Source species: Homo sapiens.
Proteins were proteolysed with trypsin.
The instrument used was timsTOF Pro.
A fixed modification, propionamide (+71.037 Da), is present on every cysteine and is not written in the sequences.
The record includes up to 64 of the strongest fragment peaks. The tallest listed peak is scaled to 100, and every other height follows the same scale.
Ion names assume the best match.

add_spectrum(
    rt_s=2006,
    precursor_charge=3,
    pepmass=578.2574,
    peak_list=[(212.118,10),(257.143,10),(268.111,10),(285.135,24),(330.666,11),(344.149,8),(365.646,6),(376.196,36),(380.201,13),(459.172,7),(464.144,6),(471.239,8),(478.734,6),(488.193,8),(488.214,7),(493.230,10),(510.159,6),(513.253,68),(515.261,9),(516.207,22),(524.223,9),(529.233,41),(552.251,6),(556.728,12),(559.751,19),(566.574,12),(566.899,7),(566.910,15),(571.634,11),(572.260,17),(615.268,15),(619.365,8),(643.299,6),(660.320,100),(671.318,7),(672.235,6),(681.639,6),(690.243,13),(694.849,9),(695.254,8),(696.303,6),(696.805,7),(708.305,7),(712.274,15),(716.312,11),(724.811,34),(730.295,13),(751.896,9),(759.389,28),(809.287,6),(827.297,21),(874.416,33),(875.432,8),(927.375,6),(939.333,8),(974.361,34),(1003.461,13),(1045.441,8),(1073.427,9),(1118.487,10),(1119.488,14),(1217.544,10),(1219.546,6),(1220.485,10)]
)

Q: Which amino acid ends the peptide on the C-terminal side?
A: The residue is arginine (R).

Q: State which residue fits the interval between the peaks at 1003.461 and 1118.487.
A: The two peaks differ by 115.026; this matches aspartate (D), residue mass 115.027.

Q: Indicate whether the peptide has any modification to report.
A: None to report.

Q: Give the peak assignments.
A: 257.143 a2, 285.135 b2, 330.666 y5++, 365.646 b6++, 376.196 y3, 380.201 y6++, 459.172 int. VDED, 493.230 y8-H2O++, 513.253 y4, 516.207 b4, 529.233 y13+++, 559.751 y9++, 572.260 parent-H2O+++, 615.268 b5, 643.299 y5-NH3, 660.320 y5, 696.303 y11++, 696.805 y11++ M+1, 712.274 b6-H2O, 716.312 y12-NH3++, 724.811 y12++, 730.295 b6, 759.389 y6, 874.416 y7, 974.361 b8, 1003.461 y8, 1045.441 a9, 1073.427 b9, 1118.487 y9, 1119.488 y9 M+1, 1217.544 y10, 1220.485 b10

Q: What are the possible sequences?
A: FHGCVDEDVFHNSR 99%